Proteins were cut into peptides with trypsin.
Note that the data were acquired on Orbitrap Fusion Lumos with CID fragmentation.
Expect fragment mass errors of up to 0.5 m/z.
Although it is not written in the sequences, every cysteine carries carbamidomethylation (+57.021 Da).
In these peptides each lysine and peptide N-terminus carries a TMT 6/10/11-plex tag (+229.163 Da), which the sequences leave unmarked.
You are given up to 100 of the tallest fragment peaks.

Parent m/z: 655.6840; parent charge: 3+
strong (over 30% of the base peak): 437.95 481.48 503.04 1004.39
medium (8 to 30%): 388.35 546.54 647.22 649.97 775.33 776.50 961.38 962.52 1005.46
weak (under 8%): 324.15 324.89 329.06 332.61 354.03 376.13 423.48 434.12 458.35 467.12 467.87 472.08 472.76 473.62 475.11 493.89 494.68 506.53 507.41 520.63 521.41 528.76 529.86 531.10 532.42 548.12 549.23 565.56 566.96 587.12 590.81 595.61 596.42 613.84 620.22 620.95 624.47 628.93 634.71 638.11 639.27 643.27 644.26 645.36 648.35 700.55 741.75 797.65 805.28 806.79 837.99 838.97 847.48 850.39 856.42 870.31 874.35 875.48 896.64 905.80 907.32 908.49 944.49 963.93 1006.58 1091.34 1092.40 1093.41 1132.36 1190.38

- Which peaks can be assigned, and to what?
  {"907.32": "y8", "1004.39": "y9 +P", "503.04": "y9^2", "1091.34": "y10 +S", "546.54": "y10^2", "595.61": "y11^2 +V", "548.12": "b4", "647.22": "b5 +V", "775.33": "b6 +Q", "388.35": "b6^2", "874.35": "b7 +V", "437.95": "b7^2", "961.38": "b8 +S", "481.48": "b8^2", "648.35": "b5 isotope", "776.50": "b6 isotope", "875.48": "b7 isotope", "908.49": "y8 isotope"}

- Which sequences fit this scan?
  GFGGVQVSPPNENVVVH
Reliability: 0.99
Alternatives: -